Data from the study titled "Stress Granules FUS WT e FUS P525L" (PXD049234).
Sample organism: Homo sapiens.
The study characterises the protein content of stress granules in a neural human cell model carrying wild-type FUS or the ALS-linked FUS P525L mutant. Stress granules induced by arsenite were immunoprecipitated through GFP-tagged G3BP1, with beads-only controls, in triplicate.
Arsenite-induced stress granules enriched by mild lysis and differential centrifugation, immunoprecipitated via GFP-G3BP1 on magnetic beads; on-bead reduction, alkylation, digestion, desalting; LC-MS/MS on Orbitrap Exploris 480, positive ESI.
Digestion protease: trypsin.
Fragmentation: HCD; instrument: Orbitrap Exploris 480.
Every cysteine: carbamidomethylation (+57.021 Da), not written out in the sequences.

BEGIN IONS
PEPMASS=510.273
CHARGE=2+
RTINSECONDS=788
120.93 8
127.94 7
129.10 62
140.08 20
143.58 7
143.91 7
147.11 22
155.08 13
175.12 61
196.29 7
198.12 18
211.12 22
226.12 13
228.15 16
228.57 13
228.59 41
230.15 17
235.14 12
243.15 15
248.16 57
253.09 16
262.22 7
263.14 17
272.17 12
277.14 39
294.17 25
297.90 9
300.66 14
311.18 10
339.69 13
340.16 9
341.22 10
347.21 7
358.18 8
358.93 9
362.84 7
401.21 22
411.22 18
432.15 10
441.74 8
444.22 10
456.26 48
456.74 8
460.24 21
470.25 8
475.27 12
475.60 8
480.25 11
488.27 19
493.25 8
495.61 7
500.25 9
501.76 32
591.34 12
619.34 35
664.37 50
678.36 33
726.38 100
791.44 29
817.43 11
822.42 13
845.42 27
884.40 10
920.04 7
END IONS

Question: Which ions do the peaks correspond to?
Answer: 175.12: y1 +R, 401.21: y3 +PE, 726.38: y6 +PVE, 441.74: y7++ +R, 294.17: b2 +HR, 619.34: b5 +PVE, 845.42: b7 +PE, 277.14: b2-NH3, 591.34: a5, 501.76: parent-NH3++

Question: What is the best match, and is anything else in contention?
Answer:
1. HRPVEPER (prob. 85%)

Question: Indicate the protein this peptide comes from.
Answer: Large ribosomal subunit protein bL19m (MRPL19, P49406), residues 66 to 73.

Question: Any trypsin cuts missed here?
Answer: Missed sites: 0.

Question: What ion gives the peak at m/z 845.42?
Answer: The signal at m/z 845.42 corresponds to b7, namely the first 7 residues (HRPVEPE), charge 1+.

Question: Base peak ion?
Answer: Assignment for m/z 726.38: y6, i.e. the last 6 residues (PVEPER), charge 1+.